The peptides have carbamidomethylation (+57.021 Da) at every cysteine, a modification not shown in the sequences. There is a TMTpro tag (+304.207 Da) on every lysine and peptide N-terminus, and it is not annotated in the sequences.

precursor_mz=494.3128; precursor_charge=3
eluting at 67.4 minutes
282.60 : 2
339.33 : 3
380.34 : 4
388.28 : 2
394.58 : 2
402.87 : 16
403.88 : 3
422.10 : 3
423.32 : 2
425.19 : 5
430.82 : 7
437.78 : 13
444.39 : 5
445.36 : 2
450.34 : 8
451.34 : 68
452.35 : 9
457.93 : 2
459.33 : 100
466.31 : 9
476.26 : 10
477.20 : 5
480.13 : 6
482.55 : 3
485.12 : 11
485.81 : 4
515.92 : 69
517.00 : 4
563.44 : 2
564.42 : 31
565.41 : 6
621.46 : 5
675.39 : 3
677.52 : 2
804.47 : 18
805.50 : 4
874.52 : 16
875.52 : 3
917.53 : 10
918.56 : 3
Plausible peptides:
  ELQELLK, probability 70%
  something else, probability 30%
Observed mass: 1479.917 Da
Annotated peaks: {"y3^2": 339.33, "b4^2": 402.87, "y1": 451.34, "y1+i": 452.35, "b5^2": 459.33, "b6^2": 515.92, "y2": 564.42, "y2+i": 565.41, "b3": 675.39, "y3": 677.52, "b4": 804.47, "b4+i": 805.50, "b5": 917.53, "b5+i": 918.56}

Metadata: Taxonomy: Homo sapiens. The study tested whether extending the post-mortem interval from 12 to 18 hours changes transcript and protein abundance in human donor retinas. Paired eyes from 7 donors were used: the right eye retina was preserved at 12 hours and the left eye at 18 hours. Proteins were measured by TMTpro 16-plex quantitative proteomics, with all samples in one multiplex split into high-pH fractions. Recorded for this sample: material: retina (macular punch inferior to fovea); mixed in multiplex: post-mortem interval 12 h and 18 h, 7 donors; fraction: high pH fraction 27% acetonitrile. The protein sample was treated with trypsin for digestion. Measured on Orbitrap Eclipse (CID). Fragments were measured at unit resolution, so match them within 0.5 m/z.